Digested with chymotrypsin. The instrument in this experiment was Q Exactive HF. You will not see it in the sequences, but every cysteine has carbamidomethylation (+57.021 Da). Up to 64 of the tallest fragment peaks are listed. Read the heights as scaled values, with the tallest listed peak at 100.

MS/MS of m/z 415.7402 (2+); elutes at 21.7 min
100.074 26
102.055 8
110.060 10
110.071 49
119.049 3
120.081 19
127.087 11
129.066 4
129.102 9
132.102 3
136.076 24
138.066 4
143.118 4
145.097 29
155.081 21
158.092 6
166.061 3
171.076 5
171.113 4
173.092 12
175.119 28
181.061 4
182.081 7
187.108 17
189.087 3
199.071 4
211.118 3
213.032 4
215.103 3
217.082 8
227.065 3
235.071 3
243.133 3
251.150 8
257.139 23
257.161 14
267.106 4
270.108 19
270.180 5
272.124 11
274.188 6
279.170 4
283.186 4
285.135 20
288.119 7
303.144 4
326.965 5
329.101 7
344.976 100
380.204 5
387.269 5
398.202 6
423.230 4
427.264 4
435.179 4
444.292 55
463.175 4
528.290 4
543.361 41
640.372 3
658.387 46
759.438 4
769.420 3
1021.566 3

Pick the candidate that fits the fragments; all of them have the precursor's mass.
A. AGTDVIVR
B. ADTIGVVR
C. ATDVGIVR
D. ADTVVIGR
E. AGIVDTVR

Option C, ATDVGIVR. A count of matched b and y ions gives 5 for A, 5 for B, 9 for C, 5 for D and 4 for E.

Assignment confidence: high, 99%
Fragment annotation: 145.097 is a_2, 155.081 is b_2-H2O, 158.092 is y_1-NH3, 173.092 is b_2, 175.119 is y_1, 257.161 is y_2-NH3, 270.108 is b_3-H2O, 270.180 is VGI internal, 272.124 is DVG internal, 274.188 is y_2, 288.119 is b_3, 387.269 is y_3, 427.264 is y_4-NH3, 444.292 is y_4, 543.361 is y_5, 640.372 is y_6-H2O, 658.387 is y_6, 759.438 is y_7